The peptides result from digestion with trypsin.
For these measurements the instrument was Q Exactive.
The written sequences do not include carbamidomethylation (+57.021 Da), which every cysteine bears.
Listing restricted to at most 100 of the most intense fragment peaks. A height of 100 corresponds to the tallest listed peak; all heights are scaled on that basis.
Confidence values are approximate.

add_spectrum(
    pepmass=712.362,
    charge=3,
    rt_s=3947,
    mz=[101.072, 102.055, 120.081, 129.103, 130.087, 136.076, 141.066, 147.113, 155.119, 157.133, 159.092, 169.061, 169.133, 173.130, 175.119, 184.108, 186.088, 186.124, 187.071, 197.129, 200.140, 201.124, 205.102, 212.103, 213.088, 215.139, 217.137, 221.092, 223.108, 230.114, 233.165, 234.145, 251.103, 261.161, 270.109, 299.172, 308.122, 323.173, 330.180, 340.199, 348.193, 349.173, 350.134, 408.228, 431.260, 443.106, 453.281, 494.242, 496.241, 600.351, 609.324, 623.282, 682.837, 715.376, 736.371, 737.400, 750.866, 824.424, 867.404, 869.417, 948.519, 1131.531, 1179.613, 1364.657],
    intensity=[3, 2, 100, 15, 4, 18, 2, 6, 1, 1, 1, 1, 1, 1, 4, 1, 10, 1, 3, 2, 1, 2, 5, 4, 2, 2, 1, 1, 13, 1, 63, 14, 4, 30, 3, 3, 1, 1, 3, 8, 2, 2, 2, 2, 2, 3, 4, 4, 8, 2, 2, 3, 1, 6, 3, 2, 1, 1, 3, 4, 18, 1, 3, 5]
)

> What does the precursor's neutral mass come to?
A neutral mass of 2134.064 Da follows from (m/z − 1.00728) × 3.

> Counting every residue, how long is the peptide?
Number of residues: 18.

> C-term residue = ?
K = lysine.

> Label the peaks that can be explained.
147.113 (y1) | 234.145 (y2) | 349.173 (y3) | 496.241 (y4) | 609.324 (y5) | 948.519 (y8) | 1364.657 (y12) | 682.837 (y12 2+) | 261.161 (b2) | 408.228 (b3) | 129.103 (y1-H2O) | 130.087 (y1-NH3) | 233.165 (a2) | 169.061 (int GE-H2O) | 173.130 (int LS-CO) | 184.108 (int PN-CO) | 187.071 (int GE) | 201.124 (int LS) | 212.103 (int PN) | 221.092 (int YG) | 223.108 (int SY-CO) | 251.103 (int SY) | 308.122 (int SYG) | 330.180 (int FLS-H2O) | 340.199 (int PNK) | 348.193 (int FLS) | 350.134 (int YGE) | 453.281 (int PNKI) | 600.351 (int PNKIF) | 715.376 (int PNKIFD) | 102.055 (imm. E) | 120.081 (imm. F) | 136.076 (imm. Y)

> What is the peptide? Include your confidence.
FLFLSYGETEPNKIFDSK
How sure: 0.99
Also possible: -
Apparently also in the isolation window: ANIAGKPVITATQMLESMTR [z=3] - 175.119 (y1) | 186.088 (b2) | 299.172 (b3) | 494.242 (y4) | 623.282 (y5) | 736.371 (y6) | 867.404 (y7)